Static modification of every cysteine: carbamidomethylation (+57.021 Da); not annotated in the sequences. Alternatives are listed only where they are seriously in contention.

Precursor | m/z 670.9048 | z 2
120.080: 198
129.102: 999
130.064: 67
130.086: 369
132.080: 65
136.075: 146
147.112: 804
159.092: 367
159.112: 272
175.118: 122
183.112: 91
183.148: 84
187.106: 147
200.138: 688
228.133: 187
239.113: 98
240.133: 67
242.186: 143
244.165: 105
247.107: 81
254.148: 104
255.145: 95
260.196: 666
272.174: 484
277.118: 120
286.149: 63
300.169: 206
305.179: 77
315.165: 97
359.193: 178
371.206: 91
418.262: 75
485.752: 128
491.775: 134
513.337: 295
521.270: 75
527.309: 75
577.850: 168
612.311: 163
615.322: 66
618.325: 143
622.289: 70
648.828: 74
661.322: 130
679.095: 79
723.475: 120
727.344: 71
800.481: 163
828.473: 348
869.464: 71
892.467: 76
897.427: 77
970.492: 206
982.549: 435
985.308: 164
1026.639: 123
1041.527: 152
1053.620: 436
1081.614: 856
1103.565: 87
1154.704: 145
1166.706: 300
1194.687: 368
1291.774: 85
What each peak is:
y1 147.112
y2 260.196
y5 513.337
y7 723.475
y9 1026.639
y10 1154.704
y10^2+ 577.850
b2 187.106
b3 315.165
b5 618.325
b7 828.473
b9 982.549
b9^2+ 491.775
b10 1081.614
b11 1194.687
y1-H2O 129.102
y1-NH3 130.086
y2-H2O 242.186
a2 159.112
a10 1053.620
a11 1166.706
internal VQ-CO 200.138
internal VQ 228.133
internal PGV 254.148
imm(F) 120.080
Candidate: SVQFRPLPGVLK
Confidence: near certain
Cleavages seen: 7 of 11
Species: Caenorhabditis elegans
Order not fixed by the main ion series: S1-V2, F4-R5, P6-L7, P8-G9

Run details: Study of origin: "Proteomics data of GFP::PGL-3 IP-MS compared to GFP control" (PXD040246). Source organism: Caenorhabditis elegans. Sample conditions: material: embryos; treatment: heat stress (26 °C); extract: GFP-Trap immunoprecipitation. The proteins had been digested by trypsin. How were the spectra acquired? On Orbitrap Exploris 480, using HCD.